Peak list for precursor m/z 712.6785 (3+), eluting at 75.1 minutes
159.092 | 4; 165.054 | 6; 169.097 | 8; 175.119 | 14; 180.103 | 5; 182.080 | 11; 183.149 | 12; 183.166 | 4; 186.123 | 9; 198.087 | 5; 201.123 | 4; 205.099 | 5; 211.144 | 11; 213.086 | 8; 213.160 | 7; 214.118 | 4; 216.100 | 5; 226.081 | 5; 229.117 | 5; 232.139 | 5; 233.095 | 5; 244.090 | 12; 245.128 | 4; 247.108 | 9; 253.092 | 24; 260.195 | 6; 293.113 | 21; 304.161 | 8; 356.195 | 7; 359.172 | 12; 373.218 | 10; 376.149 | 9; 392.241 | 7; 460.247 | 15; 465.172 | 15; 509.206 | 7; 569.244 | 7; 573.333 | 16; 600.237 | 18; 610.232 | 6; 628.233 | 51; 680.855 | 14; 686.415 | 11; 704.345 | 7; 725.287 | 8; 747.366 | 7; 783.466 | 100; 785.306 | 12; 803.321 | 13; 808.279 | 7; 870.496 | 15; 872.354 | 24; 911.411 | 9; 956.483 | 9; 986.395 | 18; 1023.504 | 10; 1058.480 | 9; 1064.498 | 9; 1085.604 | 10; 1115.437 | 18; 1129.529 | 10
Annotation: 175.119 (y1); 373.218 (y3); 460.247 (y4); 573.333 (y5); 686.415 (y6); 783.466 (y7); 392.241 (y7^2+); 870.496 (y8); 1085.604 (y10); 569.244 (b5); 803.321 (b7); 356.195 (y3-17); 785.306 (b7-18)
Peptide candidates: {"HNM(ox)LGM(ox)SFTNTSPLLSPTR": "high"}
Modified residues: oxidation on M3 and oxidation on M6
Chemical formula: C90H146N26O30S2
Error: -0.1 ppm
Explained intensity: 32%
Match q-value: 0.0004
Source protein: Malate dehydrogenase (g.23221, A0A1B6G8U9)
Residues whose order the peaks leave open: H1-G5, M6-S7, F8-T9, N10-T11, P17-T18
Likely interfering peptide: DHPDYPFNEEY/2 at m/z 713.28, with 182.080 (y1); 253.092 (b2); 465.172 (b4); 628.233 (b5); 725.287 (b6); 872.354 (b7); 986.395 (b8); 1115.437 (b9)

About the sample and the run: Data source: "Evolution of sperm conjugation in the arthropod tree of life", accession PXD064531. Proteins were cut into peptides with trypsin. Source instrument: Orbitrap Fusion Lumos.